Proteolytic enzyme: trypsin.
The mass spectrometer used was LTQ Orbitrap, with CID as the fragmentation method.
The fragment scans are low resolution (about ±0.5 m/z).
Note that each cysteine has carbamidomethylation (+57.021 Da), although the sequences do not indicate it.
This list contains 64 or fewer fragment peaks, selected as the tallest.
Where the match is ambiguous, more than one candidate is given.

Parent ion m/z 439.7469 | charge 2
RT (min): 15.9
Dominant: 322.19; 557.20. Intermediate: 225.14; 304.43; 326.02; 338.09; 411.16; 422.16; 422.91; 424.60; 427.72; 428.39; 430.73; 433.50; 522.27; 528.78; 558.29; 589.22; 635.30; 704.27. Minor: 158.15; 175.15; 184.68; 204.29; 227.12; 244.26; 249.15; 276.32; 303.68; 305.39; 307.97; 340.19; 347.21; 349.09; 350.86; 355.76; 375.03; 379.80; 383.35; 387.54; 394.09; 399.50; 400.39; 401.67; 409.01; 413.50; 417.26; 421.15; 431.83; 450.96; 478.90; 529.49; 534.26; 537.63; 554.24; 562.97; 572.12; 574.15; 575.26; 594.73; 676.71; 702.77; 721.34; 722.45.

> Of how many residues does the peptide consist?
7 amino acid residues.

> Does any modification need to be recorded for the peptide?
No modifications to list.

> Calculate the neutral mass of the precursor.
Result 877.479 Da; calc: (m/z − 1.00728) × 2.

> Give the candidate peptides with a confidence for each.
* SRLAEFR (firm, 98%)

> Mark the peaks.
{"y1": 175.15, "b2-NH3": 227.12, "b2": 244.26, "y2": 322.19, "b3-NH3": 340.19, "b4-NH3": 411.16, "b4": 428.39, "parent-H2O²⁺": 430.73, "y4": 522.27, "b5": 557.20, "b5 13C": 558.29, "y5": 635.30, "b6": 704.27}

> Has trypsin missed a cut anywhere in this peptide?
1 missed: after R2.